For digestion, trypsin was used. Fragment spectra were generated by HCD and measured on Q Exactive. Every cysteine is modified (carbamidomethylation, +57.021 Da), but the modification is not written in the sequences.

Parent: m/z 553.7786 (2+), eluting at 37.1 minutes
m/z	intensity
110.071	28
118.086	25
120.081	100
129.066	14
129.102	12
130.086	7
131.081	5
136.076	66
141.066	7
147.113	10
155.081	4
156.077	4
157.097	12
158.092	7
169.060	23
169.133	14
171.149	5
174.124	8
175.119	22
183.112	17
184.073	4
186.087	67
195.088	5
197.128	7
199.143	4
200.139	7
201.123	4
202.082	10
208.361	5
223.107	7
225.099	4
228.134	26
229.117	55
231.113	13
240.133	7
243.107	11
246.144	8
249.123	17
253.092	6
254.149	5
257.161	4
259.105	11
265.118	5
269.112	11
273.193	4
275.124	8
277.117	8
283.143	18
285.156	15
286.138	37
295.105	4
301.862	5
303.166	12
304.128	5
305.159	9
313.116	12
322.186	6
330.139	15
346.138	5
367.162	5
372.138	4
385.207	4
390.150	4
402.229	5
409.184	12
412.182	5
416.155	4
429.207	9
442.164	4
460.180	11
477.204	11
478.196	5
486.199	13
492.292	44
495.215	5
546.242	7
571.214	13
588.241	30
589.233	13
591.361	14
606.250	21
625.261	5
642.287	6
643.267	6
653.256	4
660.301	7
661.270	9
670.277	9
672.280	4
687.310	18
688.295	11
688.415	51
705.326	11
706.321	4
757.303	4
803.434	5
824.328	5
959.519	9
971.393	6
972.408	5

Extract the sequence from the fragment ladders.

The precursor is at m/z 553.7786, its charge is 2+, and its neutral mass is 1105.543 Da.

y fragments, read from the C-terminus, starting with one water and one proton (19.018):
y1 118.086: +99.068 = V
y2 246.144: +128.058 = Q
y3 303.166: +57.022 = G
y4 402.229: +99.063 = V
From the final y ion to the whole peptide (MH+): 704.32 = a gap (residues unknown)

From a start of one proton (1.007), the b ions read from the N-terminal end:
b2 277.117: +276.110 = possibly E + F
b4 478.196: +201.079 = possibly N + S
b5 606.250: +128.054 = Q
b6 705.326: +99.076 = V

So far the sequence reads (276.110 Da)(201.079 Da)QVVGQV, with masses in place of the unread parts.

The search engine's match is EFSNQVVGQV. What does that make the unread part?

Gap 276.110 -> EF (276.111)
Gap 201.079 -> SN (201.075)
Calculated mass 1105.540 Da; observed 1105.543 Da.

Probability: 99%
Assignments: 118.086 [y(1) +V], 246.144 [y(2) +Q], 303.166 [y(3) +G], 402.229 [y(4) +V], 277.117 [b(2) +EF], 478.196 [b(4) +SN], 606.250 [b(5) +Q], 705.326 [b(6) +V], 228.134 [y(2)-H2O], 229.117 [y(2)-NH3], 285.156 [y(3)-H2O], 286.138 [y(3)-NH3], 385.207 [y(4)-NH3], 259.105 [b(2)-H2O], 346.138 [b(3)-H2O], 460.180 [b(4)-H2O], 588.241 [b(5)-H2O], 687.310 [b(6)-H2O], 688.295 [b(6)-NH3], 249.123 [a(2)], 330.139 [internal SNQ], 429.207 [internal SNQV], 120.081 [F immonium]